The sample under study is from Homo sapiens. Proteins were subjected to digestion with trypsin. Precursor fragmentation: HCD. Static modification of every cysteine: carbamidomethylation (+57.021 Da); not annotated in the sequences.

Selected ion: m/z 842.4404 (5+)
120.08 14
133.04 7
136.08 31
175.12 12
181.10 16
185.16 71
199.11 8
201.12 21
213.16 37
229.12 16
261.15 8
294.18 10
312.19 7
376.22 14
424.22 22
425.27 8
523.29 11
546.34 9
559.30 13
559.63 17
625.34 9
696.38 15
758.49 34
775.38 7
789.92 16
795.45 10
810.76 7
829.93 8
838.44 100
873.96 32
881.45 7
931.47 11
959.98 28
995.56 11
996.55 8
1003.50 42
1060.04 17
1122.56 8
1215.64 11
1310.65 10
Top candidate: LVYLLRPPVESYCSTPTLLSGDAPPEDNKSLVAAELHR 90%
Modified residues: only the fixed ones
Source protein: Golgi-associated RAB2 interactor protein 3 (GARIN3, Q8TC56)
Location: 171-208
Identified fragments:
- imm. C(cam), 133.04
- imm. Y, 136.08
- y1, 175.12
- internal TP-18, 181.10
- a2, 185.16
- internal TP, 199.11
- internal LS, 201.12
- b2, 213.16
- internal VE, 229.12
- internal PPV, 294.18
- internal PTL, 312.19
- b3, 376.22
- internal YLLR, 546.34
- y15^3, 559.30
- y15^3 13C, 559.63
- y5, 625.34
- y6, 696.38
- b6, 758.49
- y14^2, 789.92
- y7, 795.45
- y23^3, 810.76
- y15-17^2, 829.93
- y15^2, 838.44
- y16^2, 873.96
- b15-17^2, 881.45
- y17^2, 931.47
- y18^2, 959.98
- y9, 995.56
- y19^2, 1003.50
- y20^2, 1060.04
- y23^2, 1215.64